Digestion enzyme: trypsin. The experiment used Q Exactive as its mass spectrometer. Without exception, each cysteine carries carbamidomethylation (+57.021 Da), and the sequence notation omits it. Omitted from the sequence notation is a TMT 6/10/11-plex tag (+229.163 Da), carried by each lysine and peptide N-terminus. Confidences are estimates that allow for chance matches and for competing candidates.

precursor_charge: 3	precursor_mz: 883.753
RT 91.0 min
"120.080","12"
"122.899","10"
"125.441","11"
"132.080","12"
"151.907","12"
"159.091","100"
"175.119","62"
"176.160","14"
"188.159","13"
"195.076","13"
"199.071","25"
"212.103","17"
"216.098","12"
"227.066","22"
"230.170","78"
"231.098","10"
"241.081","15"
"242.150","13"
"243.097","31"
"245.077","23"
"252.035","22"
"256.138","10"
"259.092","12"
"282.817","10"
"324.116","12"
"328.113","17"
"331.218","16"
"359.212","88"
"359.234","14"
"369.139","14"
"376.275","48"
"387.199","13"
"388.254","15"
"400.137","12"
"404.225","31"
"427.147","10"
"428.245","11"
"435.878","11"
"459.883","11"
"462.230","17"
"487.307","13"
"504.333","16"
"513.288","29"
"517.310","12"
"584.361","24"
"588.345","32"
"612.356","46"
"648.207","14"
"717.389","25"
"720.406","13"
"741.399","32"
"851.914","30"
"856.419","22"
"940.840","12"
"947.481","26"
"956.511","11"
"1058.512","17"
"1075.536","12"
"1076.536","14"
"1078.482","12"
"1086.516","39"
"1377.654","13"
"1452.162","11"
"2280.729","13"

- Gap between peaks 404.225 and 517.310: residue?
  The peaks are 113.085 apart, matching leucine or isoleucine (L/I) with residue mass 113.084.

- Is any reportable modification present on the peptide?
  Nope.

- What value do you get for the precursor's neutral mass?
  Take the m/z, subtract 1.00728, multiply what remains by 3, and you get 2648.237 Da.

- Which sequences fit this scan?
  EPGVEDTEWSNTQTEEAIQTR (confident, 99%)

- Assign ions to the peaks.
  imm W at 159.091, y1 at 175.119, internal-NT at 216.098, internal-ED-H2O at 227.066, cleaved tag at 230.170, internal-TE at 231.098, internal-EE-H2O at 241.081, internal-IQ at 242.150, internal-ED at 245.077, internal-EE at 259.092, a1 at 331.218, b1 at 359.212, y3-NH3 at 387.199, y3 at 404.225, b3 at 513.288, y4 at 517.310, a4 at 584.361, y5 at 588.345, b4 at 612.356, y6 at 717.389, b5 at 741.399, b6 at 856.419, y8 at 947.481, y9-NH3 at 1058.512, y9 at 1075.536, y9 isotope at 1076.536, b8 at 1086.516, y12 at 1377.654

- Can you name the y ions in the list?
  y1, y3, y4, y5, y6, y8, y9 and y12.

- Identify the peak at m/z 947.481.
  m/z 947.481 is assigned as y8, that is, the last 8 residues (TEEAIQTR), charge 1+.

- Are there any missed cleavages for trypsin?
  None.